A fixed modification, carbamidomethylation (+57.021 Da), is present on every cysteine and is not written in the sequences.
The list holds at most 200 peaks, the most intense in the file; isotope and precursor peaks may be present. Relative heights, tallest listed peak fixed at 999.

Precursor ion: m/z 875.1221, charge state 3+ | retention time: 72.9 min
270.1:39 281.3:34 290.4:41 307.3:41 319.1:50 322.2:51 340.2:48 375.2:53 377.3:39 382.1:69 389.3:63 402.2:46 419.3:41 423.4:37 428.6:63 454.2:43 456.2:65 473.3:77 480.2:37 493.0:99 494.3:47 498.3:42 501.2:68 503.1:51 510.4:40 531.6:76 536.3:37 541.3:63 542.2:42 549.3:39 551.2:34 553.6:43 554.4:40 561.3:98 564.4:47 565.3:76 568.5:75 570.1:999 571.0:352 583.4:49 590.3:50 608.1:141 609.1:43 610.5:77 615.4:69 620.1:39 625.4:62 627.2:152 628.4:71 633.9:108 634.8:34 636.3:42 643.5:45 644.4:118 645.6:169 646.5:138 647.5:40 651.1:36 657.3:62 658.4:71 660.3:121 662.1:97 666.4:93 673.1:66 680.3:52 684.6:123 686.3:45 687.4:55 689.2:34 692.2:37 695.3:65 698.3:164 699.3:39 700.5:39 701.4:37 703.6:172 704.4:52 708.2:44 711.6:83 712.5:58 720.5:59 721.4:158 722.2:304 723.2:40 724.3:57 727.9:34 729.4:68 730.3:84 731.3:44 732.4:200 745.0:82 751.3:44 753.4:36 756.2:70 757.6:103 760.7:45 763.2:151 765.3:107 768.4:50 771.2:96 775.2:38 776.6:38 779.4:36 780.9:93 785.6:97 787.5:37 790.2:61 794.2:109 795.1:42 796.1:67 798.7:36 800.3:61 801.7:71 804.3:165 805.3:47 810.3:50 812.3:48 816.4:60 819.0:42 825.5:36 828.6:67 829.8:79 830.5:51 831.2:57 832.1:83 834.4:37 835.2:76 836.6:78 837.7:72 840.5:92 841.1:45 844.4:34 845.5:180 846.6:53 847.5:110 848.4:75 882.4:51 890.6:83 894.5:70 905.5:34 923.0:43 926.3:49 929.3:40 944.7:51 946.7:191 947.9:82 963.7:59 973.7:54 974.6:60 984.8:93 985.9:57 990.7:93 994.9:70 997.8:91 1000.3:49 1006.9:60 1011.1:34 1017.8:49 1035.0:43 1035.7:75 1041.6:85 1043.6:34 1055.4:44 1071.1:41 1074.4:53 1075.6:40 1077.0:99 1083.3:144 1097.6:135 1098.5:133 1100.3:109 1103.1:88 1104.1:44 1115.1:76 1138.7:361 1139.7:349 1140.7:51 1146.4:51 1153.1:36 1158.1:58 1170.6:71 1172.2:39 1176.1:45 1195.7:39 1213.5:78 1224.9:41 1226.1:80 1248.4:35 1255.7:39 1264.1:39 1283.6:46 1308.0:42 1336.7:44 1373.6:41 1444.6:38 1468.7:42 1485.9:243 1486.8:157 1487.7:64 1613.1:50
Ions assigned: y(3) +QVR at 402.2, y(6) +GDA at 645.6, y(7) +S at 732.4, y(8) +L at 845.5, y(10) +PV at 1041.6, y(11) +P at 1138.7, y(11)(2+) at 570.1, b(10)(2+) at 493.0, b(11) +I at 1097.6, b(14) +DCL at 1485.9, b(16)(2+) +PP at 840.5, b(18)(2+) +VL at 946.7, y(8)+i at 846.6, b(14)+i at 1486.8
Call: VIAGDGNPLFIDCLPPVLSGDAQVR (0.99)
Modifications: only the fixed ones
Chemical formula: C116H187N31O36S
Theoretical neutral mass: 2622.3476 Da
Explained intensity: 19%
Residues the ladder does not order: V1-F10, D12-L14, G20-A22, Q23-R25

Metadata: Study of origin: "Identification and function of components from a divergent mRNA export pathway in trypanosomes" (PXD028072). Sample origin: Trypanosoma cruzi Dm28c. The sample: strain: Dm28c; genotype: wild type. Proteins were proteolysed with trypsin. Acquired on LTQ Orbitrap XL ETD. MS2 resolution: low (0.5 m/z tolerance).